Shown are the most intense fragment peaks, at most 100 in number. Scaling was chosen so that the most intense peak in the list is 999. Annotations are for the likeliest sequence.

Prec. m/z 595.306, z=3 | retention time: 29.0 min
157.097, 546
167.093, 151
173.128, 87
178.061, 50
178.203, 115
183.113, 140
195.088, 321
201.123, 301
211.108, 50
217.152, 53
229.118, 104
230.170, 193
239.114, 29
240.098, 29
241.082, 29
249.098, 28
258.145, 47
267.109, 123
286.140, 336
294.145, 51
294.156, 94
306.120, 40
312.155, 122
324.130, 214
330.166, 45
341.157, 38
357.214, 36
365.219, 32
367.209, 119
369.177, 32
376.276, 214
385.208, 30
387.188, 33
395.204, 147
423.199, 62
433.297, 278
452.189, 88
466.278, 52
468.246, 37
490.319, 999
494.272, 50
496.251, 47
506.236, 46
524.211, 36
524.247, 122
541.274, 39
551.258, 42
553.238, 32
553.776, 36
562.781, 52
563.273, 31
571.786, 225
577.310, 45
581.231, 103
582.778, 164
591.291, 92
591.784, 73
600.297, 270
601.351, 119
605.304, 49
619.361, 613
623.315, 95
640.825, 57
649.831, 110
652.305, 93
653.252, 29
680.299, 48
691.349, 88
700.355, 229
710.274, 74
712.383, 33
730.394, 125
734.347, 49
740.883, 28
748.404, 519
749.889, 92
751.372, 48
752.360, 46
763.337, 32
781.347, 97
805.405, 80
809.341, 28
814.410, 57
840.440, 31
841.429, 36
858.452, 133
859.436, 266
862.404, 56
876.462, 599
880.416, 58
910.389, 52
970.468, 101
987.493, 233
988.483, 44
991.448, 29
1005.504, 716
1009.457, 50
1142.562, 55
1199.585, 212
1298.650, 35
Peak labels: 376.276 y1 | 433.297 y2 | 217.152 y2²⁺ | 490.319 y3 | 619.361 y4 | 748.404 y5 | 876.462 y6 | 1005.504 y7 | 1142.562 y8 | 571.786 y8²⁺ | 1199.585 y9 | 600.297 y9²⁺ | 1298.650 y10 | 649.831 y10²⁺ | 700.355 y11²⁺ | 749.889 y12²⁺ | 814.410 y13²⁺ | 157.097 b2 | 286.140 b3 | 385.208 b4 | 601.351 y4-H2O | 730.394 y5-H2O | 858.452 y6-H2O | 859.436 y6-NH3 | 987.493 y7-H2O | 988.483 y7-NH3 | 562.781 y8-H2O²⁺ | 563.273 y8-NH3²⁺ | 591.291 y9-H2O²⁺ | 591.784 y9-NH3²⁺ | 640.825 y10-H2O²⁺ | 691.349 y11-H2O²⁺ | 740.883 y12-H2O²⁺ | 805.405 y13-H2O²⁺ | 468.246 b5-H2O | 258.145 a3 | 357.214 a4 | 167.093 int(GH-CO) | 173.128 int(VT-CO) | 183.113 int(VT-H2O) | 195.088 int(GH) | 201.123 int(VT) | 211.108 int(VE-H2O) | 229.118 int(VE) | 239.114 int(HE-CO) | 249.098 int(HE-H2O) | 267.109 int(HE) | 294.156 int(VGH) | 306.120 int(GHE-H2O) | 312.155 int(EVT-H2O) | 324.130 int(GHE) | 330.166 int(EVT) | 395.204 int(TVGH) | 423.199 int(VGHE) | 452.189 int(GHEQ) | 524.211 int(HEQE) | 230.170 intact tag
Ranked matches:
  GVEVTVGHEQEEGGK[TMT6plex] 99%
Formula: C72[13C]4H123N20[15N]O28; Theoretical neutral mass: 1782.8951 Da; Bonds covered: 13 of 14; Neutral mass: 1782.896 Da

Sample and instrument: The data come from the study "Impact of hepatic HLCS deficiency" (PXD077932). The sample derives from Mus musculus. Experimental condition: run type: fraction series; material: liver; genotype: Hlcs floxed; time: 24 h fasted; tmt mix: eGFP-injected control and iCre-injected Hlcs liver knockout; fraction: 16. Proteins were subjected to digestion with trypsin. Acquisition: HCD on Orbitrap Fusion Lumos.